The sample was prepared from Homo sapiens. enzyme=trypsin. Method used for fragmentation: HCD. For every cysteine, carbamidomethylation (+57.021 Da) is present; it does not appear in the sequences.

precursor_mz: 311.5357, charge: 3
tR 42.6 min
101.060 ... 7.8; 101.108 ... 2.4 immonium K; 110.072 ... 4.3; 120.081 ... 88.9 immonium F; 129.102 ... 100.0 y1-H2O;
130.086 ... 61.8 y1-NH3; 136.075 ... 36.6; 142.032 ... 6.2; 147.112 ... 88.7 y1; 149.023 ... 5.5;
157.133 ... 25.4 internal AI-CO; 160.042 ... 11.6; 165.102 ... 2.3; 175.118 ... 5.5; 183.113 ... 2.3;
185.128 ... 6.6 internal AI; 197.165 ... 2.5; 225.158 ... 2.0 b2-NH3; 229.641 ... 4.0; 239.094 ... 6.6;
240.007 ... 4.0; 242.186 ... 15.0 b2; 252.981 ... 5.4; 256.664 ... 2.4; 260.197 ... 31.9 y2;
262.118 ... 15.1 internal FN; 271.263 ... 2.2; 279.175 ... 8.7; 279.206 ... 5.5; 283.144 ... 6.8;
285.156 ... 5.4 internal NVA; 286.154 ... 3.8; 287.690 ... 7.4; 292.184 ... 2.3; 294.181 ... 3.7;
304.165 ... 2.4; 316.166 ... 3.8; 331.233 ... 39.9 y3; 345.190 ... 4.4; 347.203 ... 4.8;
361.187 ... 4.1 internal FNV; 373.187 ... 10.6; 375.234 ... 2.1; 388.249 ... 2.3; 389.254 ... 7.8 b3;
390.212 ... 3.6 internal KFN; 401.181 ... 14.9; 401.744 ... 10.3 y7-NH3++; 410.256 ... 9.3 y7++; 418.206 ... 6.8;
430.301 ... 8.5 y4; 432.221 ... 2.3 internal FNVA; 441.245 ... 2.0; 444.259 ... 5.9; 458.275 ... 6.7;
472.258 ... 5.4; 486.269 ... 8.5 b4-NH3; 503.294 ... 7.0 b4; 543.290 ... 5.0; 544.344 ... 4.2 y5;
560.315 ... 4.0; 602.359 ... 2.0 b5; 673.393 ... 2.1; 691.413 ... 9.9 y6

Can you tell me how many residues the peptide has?
8 residues long.

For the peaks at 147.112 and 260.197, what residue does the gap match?
A residue mass of 113.084, that of leucine or isoleucine (L/I), matches the observed gap of 113.085.

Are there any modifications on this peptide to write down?
No, none.

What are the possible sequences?
* LKFNVAIK - firm

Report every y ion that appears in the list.
y1, y2, y3, y4, y5, y6 and y7.

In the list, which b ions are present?
b2, b3, b4 and b5.

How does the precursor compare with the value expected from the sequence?
With a calculated m/z of 311.5358, the error comes to -0.2 ppm.

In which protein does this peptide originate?
Testis-specific serine/threonine-protein kinase 1 (TSSK1B, Q9BXA7), residues 34 to 41.